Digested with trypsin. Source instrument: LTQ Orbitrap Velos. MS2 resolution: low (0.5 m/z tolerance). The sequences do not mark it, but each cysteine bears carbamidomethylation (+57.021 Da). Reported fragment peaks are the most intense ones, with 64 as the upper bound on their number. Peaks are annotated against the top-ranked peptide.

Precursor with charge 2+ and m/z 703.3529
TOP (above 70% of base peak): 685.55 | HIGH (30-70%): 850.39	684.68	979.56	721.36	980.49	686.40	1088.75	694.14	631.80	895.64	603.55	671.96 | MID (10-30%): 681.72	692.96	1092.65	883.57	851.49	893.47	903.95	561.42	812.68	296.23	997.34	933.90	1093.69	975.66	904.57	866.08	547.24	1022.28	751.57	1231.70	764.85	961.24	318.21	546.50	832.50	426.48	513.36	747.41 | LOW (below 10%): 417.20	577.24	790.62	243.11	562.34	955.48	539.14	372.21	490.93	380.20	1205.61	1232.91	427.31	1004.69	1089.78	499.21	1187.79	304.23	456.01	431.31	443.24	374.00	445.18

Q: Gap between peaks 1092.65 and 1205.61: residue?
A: The difference is 112.96, which corresponds to leucine or isoleucine (L/I), residue mass 113.08.

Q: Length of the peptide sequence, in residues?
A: The peptide has 12 residues.

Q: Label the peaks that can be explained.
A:
- 304.23: y2 +ER
- 417.20: y3 +L
- 561.42: y5 +GS
- 721.36: y6 +C
- 850.39: y7 +E
- 979.56: y8 +E
- 1092.65: y9 +L
- 1205.61: y10 +L
- 603.55: y10++
- 685.55: b6
- 1231.70: b11
- 832.50: y7-H2O
- 1187.79: y10-H2O
- 296.23: b3-H2O
- 694.14: precursor-H2O++
- 686.40: b6 iso1
- 851.49: y7 iso1
- 1093.69: y9 iso1

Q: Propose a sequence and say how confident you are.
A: ISLLEECGSLER, 0.99